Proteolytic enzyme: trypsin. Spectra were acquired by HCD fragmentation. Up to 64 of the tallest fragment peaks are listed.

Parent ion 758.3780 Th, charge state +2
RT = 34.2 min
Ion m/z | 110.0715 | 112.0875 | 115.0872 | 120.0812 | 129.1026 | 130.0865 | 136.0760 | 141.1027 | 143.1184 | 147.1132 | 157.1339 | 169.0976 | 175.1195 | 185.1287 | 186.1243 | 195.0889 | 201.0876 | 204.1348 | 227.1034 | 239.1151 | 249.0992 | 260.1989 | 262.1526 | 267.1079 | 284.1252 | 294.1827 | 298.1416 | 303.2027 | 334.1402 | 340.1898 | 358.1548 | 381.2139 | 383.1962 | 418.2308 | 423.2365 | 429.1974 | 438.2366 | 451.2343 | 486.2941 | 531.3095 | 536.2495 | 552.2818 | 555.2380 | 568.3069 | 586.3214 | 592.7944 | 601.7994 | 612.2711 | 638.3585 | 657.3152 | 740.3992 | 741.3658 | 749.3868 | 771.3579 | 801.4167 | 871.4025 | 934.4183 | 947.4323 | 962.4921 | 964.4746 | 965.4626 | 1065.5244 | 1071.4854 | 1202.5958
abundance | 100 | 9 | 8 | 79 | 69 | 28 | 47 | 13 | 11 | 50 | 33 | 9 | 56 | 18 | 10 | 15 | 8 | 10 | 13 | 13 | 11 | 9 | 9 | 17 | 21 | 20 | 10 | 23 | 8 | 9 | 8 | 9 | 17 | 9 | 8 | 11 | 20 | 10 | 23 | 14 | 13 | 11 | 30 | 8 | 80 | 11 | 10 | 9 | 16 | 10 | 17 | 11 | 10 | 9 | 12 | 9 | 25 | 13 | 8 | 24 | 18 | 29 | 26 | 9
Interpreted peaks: 110.0715 is immonium H, 120.0812 is immonium F, 129.1026 is y1-H2O, 130.0865 is y1-NH3, 136.0760 is immonium Y, 147.1132 is y1, 157.1339 is a2, 185.1287 is b2, 239.1151 is int. HT, 249.0992 is int. EH-H2O, 267.1079 is int. EH, 294.1827 is y2, 381.2139 is y3, 423.2365 is a4, 438.2366 is y4, 451.2343 is b4, 552.2818 is b5, 592.7944 is y10-H2O++, 601.7994 is y10++, 638.3585 is y6, 657.3152 is y11-H2O++, 749.3868 is precursor-H2O++, 801.4167 is y7, 947.4323 is b8-H2O, 964.4746 is y8, 1065.5244 is y9, 1202.5958 is y10
Call: ALEHTYYSIGSFK (confidence 99%)
PTMs: none
Mass error: +0.6 ppm
Share of listed intensity explained: 54%
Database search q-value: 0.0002
Stretches of unproven order: A1-L2, S8-I9